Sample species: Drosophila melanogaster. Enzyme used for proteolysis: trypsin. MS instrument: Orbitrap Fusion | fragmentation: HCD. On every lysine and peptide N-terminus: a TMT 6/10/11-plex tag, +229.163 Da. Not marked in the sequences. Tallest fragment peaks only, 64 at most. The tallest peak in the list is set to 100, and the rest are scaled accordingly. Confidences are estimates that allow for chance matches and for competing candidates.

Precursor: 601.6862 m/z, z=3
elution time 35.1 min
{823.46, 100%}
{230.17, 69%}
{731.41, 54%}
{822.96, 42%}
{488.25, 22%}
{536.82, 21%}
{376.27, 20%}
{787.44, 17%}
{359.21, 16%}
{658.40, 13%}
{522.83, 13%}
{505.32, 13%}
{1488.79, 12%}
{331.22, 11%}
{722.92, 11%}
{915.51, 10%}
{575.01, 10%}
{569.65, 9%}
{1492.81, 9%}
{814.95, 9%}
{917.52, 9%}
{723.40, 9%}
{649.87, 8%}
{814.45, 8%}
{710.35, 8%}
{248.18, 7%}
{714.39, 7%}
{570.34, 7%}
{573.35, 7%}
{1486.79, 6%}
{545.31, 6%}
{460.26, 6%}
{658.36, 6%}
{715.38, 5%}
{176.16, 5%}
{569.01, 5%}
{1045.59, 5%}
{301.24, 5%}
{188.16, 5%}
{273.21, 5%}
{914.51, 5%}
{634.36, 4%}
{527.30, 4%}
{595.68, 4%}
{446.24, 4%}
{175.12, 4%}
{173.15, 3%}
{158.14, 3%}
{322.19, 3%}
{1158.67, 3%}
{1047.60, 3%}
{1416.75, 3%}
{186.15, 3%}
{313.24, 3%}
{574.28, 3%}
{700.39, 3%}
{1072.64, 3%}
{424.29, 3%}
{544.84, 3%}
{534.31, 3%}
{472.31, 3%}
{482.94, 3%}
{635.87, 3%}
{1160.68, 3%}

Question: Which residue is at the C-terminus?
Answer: That is lysine (K).

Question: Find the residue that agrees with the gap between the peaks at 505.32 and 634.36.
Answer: Observed difference: 129.04. Matching residue: glutamate (E). Residue mass: 129.04.

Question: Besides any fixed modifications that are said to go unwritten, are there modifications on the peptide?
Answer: No, there is none to report.

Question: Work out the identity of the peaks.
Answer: y(1) at 376.27, y(2) at 505.32, y(3) at 634.36, y(4) at 731.41, y(5)^2 at 544.84, y(6)^2 at 573.35, y(8)^2 at 658.40, y(9)^2 at 722.92, b(1) at 359.21, b(2) at 488.25, b(4) at 658.36, b(5) at 715.38, b(6) at 1072.64, b(6)^2 at 536.82, b(8)^2 at 649.87, b(9)^2 at 714.39, a(1) at 331.22, a(2) at 460.26, precursor-H2O^3 at 595.68, internal-GGK at 472.31, intact tag at 230.17

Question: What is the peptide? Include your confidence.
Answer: EELGGKPEEK 99%

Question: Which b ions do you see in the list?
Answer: b1, b2, b4, b5, b6, b8 and b9.

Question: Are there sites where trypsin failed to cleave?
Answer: No, none.